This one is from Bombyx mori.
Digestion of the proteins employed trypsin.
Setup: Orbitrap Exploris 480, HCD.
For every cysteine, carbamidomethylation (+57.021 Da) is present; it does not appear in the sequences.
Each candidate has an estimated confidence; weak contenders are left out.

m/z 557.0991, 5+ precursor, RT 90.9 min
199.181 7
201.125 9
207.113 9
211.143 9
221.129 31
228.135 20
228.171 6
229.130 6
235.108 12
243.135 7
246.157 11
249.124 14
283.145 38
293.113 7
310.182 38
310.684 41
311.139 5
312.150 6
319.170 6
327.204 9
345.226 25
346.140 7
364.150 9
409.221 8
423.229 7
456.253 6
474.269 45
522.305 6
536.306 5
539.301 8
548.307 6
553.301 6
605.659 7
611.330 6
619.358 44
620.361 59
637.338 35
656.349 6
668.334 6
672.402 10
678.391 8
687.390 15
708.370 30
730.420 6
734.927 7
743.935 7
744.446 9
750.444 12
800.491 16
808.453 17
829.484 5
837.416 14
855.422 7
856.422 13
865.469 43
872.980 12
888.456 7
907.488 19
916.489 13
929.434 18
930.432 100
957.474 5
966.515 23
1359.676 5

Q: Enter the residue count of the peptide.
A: Length: 24 residues.

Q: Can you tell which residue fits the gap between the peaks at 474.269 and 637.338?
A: Difference 163.069, in line with tyrosine (Y) (residue mass 163.063).

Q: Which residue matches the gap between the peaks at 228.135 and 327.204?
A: With a residue mass of 99.068, valine (V) matches the gap of 99.069.

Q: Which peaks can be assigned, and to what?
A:
  246.16 y2 +AR
  345.23 y3 +V
  474.27 y4 +E
  637.34 y5 +Y
  319.17 y5(2+)
  708.37 y6 +A
  837.42 y7 +E
  228.14 b2 +IN
  327.20 b3 +V
  687.39 b12(2+)
  743.94 b13(2+) +I
  808.45 b14(2+) +E
  539.30 b14(3+)
  872.98 b15(2+) +E
  916.49 b16(2+) +S
  611.33 b16(3+)
  229.13 y2-NH3
  456.25 y4-H2O
  678.39 b12-H2O(2+)
  734.93 b13-H2O(2+)
  907.49 b16-H2O(2+)

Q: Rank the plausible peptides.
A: INVKPLVTHHFSIEESLEAYEVAR [firm]
Further peaks fit a co-eluting peptide: FTDLTLFEK, 2+, precursor 557.29. Ions: b2 249.12, b3 364.15, y4 536.31, y6 750.44, y7 865.47, y8 966.52